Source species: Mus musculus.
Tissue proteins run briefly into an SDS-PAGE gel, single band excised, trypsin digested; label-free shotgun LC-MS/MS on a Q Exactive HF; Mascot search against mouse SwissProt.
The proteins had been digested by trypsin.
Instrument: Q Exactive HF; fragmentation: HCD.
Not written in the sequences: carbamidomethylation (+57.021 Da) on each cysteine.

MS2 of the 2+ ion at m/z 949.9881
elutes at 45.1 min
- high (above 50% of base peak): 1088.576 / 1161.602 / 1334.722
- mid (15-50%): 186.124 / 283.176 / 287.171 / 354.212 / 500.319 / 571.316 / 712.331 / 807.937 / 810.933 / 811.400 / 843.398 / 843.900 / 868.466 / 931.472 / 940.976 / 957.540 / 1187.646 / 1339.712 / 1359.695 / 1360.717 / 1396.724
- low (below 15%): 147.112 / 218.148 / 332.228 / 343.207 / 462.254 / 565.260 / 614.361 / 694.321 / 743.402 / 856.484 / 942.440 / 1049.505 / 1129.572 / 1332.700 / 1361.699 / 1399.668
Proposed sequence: YDTGKFVMTIENPAGKK
Confidence: confident
Could also be: none close
Molecular formula: C85H135N21O26S
Intensity explained: 57%
Cleavages seen: 12 of 16
Taxon: Mus musculus
Neutral mass: 1897.962 Da
Stretches of unproven order: T3-K5, P13-A14, G15-K16
Interpreted peaks: 147.11 [y1]; 186.12 [internal-GK]; 287.17 [internal-TGK]; 332.23 [y3]; 354.21 [internal-PAGK]; 500.32 [y5]; 565.26 [b5]; 614.36 [y6]; 694.32 [b6-H2O]; 712.33 [b6]; 743.40 [y7]; 810.93 [y15^2]; 811.40 [b7]; 856.48 [y8]; 868.47 [y16^2]; 940.98 [prec-H2O^2]; 942.44 [b8]; 957.54 [y9]; 1088.58 [y10]; 1187.65 [y11]; 1334.72 [y12]; 1399.67 [b12]